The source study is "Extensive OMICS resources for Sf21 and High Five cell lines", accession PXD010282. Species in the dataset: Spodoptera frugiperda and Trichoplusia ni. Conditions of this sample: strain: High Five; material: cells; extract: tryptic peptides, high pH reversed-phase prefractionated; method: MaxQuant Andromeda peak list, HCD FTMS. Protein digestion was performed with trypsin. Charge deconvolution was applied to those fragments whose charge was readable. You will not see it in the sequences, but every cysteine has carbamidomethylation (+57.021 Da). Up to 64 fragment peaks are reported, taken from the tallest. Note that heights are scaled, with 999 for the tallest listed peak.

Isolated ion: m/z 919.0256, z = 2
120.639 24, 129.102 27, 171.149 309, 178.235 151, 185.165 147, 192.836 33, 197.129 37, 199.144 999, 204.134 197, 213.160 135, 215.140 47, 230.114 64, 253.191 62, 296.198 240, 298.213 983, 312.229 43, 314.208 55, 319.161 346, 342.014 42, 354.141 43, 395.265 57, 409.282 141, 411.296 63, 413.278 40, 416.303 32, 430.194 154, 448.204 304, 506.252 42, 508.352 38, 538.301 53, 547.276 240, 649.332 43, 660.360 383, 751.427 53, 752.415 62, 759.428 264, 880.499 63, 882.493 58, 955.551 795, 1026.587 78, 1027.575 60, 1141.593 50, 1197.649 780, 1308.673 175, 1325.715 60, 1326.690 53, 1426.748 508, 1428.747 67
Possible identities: {"VVVITQGNAPVVLVEN(+0.98)GK": 0.99}
Modifications: deamidation on N16 | Precursor error: +0.5 ppm | Explained intensity: 89% | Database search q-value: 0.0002
Peaks accounted for: 129.102 -> y1-H2O; 171.149 -> a2; 185.165 -> internal VI-CO; 197.129 -> internal PV; 199.144 -> b2; 204.134 -> y2; 213.160 -> internal VI; 215.140 -> internal IT; 230.114 -> internal TQ; 296.198 -> internal PVV; 298.213 -> b3; 312.229 -> internal VVI; 314.208 -> internal VIT; 319.161 -> y3; 409.282 -> internal PVVL; 411.296 -> b4; 413.278 -> internal VVIT; 430.194 -> y4-H2O; 448.204 -> y4; 508.352 -> internal PVVLV; 547.276 -> y5; 660.360 -> y6; 759.428 -> y7; 882.493 -> b9; 955.551 -> y9; 1026.587 -> y10; 1197.649 -> y12; 1308.673 -> y13-NH3; 1325.715 -> y13; 1426.748 -> y14